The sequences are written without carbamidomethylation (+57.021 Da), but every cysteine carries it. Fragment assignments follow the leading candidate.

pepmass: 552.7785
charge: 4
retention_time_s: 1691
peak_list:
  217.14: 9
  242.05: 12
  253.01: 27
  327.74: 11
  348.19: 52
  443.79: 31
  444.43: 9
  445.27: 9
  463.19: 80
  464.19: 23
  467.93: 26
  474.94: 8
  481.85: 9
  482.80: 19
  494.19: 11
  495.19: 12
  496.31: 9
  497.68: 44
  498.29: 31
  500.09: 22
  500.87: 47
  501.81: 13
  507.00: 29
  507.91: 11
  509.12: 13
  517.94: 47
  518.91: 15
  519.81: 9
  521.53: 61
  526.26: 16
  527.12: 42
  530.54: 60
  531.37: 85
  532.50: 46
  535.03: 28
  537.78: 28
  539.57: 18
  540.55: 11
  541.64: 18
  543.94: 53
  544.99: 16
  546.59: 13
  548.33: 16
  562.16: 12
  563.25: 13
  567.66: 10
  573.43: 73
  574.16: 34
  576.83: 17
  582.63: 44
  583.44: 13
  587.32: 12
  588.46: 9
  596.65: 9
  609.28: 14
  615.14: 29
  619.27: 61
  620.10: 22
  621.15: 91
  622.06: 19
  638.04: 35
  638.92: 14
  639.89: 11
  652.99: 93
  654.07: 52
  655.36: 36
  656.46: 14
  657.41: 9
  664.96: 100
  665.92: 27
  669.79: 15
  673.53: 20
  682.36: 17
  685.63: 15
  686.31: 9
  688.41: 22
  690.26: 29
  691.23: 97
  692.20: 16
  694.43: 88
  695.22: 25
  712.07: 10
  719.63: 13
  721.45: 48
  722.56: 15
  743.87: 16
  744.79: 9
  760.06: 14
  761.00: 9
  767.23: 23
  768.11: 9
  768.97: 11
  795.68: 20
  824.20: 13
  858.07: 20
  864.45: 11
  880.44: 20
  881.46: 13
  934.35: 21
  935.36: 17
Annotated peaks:
- y4, 348.19
- y5 +N[Deamidated], 463.19
- y6 +V, 562.16
- y7 +G, 619.27
- y8 +A, 690.26
- y10 +PF, 934.35
- y10(2+), 467.93
- y13(2+) +HEK, 664.96
- y13(3+), 443.79
- y14(2+) +L, 721.45
- y16(2+) +CL, 858.07
- y18(3+) +LQ, 652.99
- y19(3+) +D, 691.23
- b2 +HD, 253.01
- b4 +LQ, 494.19
- b5(2+) +C, 327.74
- b6 +L, 767.23
- b7 +L, 880.44
- b10(2+) +HEK, 638.04
- b11(2+) +P, 686.31
- b12(2+) +F, 760.06
- b16(3+), 621.15
- y5 isotope, 464.19
- y7 isotope, 620.10
- b6 isotope, 768.11
- b7 isotope, 881.46
Rank 1: HDLQCLLHEKPFAGVN[Deamidated]GSGK
Match confidence: 0.95
Close rivals: none
PTMs: deamidation on N16 | Molecular formula: C96H150N28O30S | Monoisotopic mass: 2207.0793 Da | Mass error: +2.5 ppm | Share of listed intensity explained: 36% | Cleavages seen: 13 of 19 | Order not fixed by the main ion series: L3-Q4, H8-K10, G17-K20

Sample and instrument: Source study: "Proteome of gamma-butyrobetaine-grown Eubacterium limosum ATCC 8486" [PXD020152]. Sample from Eubacterium limosum. Conditions of this sample: strain: ATCC 8486; genome: CP019962.1; material: cells; treatment: gamma-butyrobetaine as growth substrate; dose: 50 mM; medium: defined anaerobic low salt medium. For digestion, trypsin was used. The data come from Orbitrap Fusion. Expect fragment mass errors of up to 0.5 m/z.